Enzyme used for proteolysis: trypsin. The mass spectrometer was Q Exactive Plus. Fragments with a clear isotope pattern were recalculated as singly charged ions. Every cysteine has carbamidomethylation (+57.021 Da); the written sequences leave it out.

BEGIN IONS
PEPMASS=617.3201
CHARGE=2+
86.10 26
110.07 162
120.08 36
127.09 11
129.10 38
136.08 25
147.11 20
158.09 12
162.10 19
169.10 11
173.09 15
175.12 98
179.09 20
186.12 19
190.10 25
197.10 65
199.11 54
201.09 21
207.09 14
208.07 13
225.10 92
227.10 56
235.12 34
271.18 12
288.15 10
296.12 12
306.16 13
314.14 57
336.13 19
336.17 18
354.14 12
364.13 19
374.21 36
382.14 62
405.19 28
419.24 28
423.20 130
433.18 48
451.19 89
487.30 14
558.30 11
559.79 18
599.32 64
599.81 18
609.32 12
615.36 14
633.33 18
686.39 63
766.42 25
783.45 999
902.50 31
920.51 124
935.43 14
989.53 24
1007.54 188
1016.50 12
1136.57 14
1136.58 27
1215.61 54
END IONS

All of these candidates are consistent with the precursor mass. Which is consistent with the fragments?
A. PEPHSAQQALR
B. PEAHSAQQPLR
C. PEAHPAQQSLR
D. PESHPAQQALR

Selected: D, PESHPAQQALR. For the b and y ions, the match counts are 7 for A, 4 for B, 4 for C and 11 for D.

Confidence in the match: firm, 99%
Peaks accounted for: 86.10 = imm L/I; 110.07 = imm H; 158.09 = y1-NH3; 169.10 = internal PA; 175.12 = y1; 197.10 = internal SH-CO; 199.11 = a2; 207.09 = internal SH-H2O; 225.10 = internal SH; 227.10 = b2; 235.12 = internal HP; 271.18 = y2-NH3; 296.12 = b3-H2O; 306.16 = internal HPA; 314.14 = b3; 336.13 = internal ESH-H2O; 354.14 = internal ESH; 423.20 = a4; 433.18 = b4-H2O; 451.19 = b4; 487.30 = y4; 559.79 = y10-H2O^2+; 615.36 = y5; 686.39 = y6; 766.42 = y7-NH3; 783.45 = y7; 920.51 = y8; 989.53 = y9-H2O; 1007.54 = y9; 1136.58 = y10